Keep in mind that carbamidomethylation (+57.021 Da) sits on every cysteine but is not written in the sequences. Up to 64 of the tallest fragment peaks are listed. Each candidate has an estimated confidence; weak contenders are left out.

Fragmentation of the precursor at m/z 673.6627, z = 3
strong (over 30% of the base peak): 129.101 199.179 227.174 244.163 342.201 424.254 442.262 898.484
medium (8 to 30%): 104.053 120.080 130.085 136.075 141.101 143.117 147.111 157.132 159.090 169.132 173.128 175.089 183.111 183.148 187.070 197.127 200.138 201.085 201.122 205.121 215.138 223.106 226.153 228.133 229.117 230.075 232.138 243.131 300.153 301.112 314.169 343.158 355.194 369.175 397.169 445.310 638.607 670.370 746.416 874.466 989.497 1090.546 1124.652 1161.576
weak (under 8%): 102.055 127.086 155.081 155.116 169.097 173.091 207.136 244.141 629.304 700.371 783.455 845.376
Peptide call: INDALEAMATDGAWDKAVK
Est. probability: 0.99
Also possible: -
Monoisotopic mass: 2017.9779 Da
Explained intensity: 22%
Protein: Glutamate binding protein (gluB, O50494)
Species: Streptomyces coelicolor
Observed mass: 2017.966 Da
Order taken from the database: I1-N2, A4-M8, G12-A13, W14-D15, K16-V18
Interpreted peaks:
m/z 102.06: immonium E
m/z 104.05: immonium M
m/z 129.10: y1-H2O
m/z 130.09: y1-NH3
m/z 147.11: y1
m/z 159.09: immonium W
m/z 200.14: a2
m/z 228.13: b2
m/z 343.16: b3
m/z 397.17: b4-NH3
m/z 445.31: y4
m/z 746.42: y6
m/z 874.47: y8
m/z 989.50: y9
m/z 1090.55: y10
m/z 1161.58: y11

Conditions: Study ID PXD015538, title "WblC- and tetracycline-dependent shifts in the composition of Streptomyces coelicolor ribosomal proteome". The sample was taken from Streptomyces coelicolor A3(2). Sample conditions: strain: A3(2); material: 70S ribosome fraction; genotype: wblC deletion mutant; treatment: tetracycline; dose: 0.25 µg/ml; time: 2 h. Digestion was done with trypsin. Instrument used: Q Exactive. Fragmentation used: HCD.